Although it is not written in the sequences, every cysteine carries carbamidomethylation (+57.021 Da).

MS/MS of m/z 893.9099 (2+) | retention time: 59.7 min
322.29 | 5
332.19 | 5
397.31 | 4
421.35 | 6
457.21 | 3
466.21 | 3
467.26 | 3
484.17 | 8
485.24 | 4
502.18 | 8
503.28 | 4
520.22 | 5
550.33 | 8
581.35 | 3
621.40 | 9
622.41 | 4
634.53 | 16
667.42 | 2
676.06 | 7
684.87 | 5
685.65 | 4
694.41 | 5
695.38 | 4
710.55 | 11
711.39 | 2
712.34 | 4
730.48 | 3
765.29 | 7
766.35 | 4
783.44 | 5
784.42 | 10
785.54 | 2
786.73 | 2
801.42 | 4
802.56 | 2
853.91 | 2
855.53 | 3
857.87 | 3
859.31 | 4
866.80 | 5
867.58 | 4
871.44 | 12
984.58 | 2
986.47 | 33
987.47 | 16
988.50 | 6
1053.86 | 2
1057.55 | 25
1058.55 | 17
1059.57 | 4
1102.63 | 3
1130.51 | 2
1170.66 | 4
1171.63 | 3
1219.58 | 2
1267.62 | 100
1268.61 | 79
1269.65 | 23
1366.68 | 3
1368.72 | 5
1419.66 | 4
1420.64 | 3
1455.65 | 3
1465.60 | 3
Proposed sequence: SDESTPLADSYAEVFR, secure
PTMs: none
Chemical formula: C77H115N19O30
Theoretical neutral mass: 1785.8057 Da
Mass error: -0.3 ppm
Share of listed intensity explained: 73%
Cleavages seen: 12 of 15
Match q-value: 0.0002
Order not shown by the fragments: S1-E3, F15-R16
Explained peaks:
- y2, 322.29
- b3, 332.19
- y3, 421.35
- b5-H2O, 502.18
- b5, 520.22
- y4, 550.33
- y5, 621.40
- y5 isotope, 622.41
- y11 2+, 634.53
- y12 2+, 684.87
- b7-H2O, 712.34
- b7, 730.48
- b8-H2O, 783.44
- y6, 784.42
- y6 isotope, 785.54
- b8, 801.42
- b8 isotope, 802.56
- y7, 871.44
- y8, 986.47
- y8 isotope, 987.47
- y9, 1057.55
- y9 isotope, 1058.55
- y10, 1170.66
- y10 isotope, 1171.63
- b12-H2O, 1219.58
- y11, 1267.62
- y11 isotope, 1268.61
- b13, 1366.68
- y12, 1368.72
- y13, 1455.65
- b14, 1465.60

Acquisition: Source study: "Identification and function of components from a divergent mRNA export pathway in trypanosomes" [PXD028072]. Organism: Trypanosoma cruzi Dm28c. The protease used was trypsin. Mass spectrometer used: LTQ Orbitrap XL ETD. Low-resolution MS/MS; allow 0.5 m/z on fragment masses.